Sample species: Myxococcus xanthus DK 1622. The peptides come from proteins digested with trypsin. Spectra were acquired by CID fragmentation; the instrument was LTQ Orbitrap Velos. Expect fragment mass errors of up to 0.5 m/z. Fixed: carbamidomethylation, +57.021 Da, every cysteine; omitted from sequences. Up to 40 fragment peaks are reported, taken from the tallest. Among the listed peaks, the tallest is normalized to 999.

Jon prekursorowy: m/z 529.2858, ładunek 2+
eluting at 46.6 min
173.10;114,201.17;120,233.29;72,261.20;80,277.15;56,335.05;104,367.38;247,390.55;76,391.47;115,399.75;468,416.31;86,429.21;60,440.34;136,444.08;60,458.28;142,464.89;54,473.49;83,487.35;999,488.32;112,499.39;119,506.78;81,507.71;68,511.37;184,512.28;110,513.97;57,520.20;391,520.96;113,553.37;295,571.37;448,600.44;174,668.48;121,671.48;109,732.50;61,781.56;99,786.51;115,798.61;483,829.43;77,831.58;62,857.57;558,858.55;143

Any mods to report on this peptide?
Nope.

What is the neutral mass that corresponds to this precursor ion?
Mass (neutral) 1056.557 Da, computed as (m/z − 1.00728) × 2.

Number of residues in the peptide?
It contains 11 residues.

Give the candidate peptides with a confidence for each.
#1 TVADAIPGSAR 0.99

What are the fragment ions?
ion	m/z
a2+	173.10
b2+	201.17
y9++	429.21
b5-H2O+	440.34
b5+	458.28
y5+	487.35
y5+ 13C	488.32
precursor-H2O++	520.20
b6-H2O+	553.37
b6+	571.37
y6+	600.44
b7+	668.48
y7+	671.48
y8+	786.51
y9+	857.57
y9+ 13C	858.55

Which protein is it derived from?
TonB-dependent transporter Oar (oar, P38370), residues 339 to 349; it is shared, with other genes numbering 2.